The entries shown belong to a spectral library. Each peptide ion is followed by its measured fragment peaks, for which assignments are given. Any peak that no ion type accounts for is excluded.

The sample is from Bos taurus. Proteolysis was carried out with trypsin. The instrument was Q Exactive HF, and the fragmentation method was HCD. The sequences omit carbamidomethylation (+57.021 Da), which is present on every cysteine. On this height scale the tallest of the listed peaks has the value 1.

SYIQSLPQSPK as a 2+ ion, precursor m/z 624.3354
556.308 | 1.00 (y5+)
223.107 | 0.96 (a2+)
147.113 | 0.84 (y1+)
251.103 | 0.70 (b2+)
756.421 | 0.69 (y7+)
244.165 | 0.52 (y2+)
884.479 | 0.37 (y8+)
313.150 | 0.27 (internal PQS)
867.441 | 0.27 (y8-NH3+)
226.155 | 0.25 (y2-H2O+)
Estimated probability: 0.99

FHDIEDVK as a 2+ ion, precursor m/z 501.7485
246.182 | 1.00 (y2+)
285.134 | 0.86 (b2+)
147.113 | 0.72 (y1+)
718.362 | 0.42 (y6+)
257.140 | 0.27 (a2+)
757.316 | 0.24 (b6+)
400.163 | 0.21 (b3+)
490.252 | 0.12 (y4+)
603.336 | 0.10 (y5+)
361.210 | 0.09 (y3+)
Estimated probability: 0.99

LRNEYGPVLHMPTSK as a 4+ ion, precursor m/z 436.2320
513.277 | 1.00 (b4+)
432.246 | 0.65 (y4+)
485.282 | 0.39 (a4+)
700.340 | 0.38 (y6+)
147.113 | 0.37 (y1+)
563.286 | 0.32 (y5+)
254.149 | 0.29 (internal GPV)
384.236 | 0.28 (b3+)
253.166 | 0.27 (b2-NH3+)
813.427 | 0.27 (y7+)
234.145 | 0.20 (y2+)
414.230 | 0.18 (y4-H2O+)
733.364 | 0.16 (b6+)
533.786 | 0.13 (y10++)
257.141 | 0.12 (b4++)
407.214 | 0.11 (y7++)
447.269 | 0.11 (internal PVLH)
270.192 | 0.11 (b2+)
Estimated probability: 0.99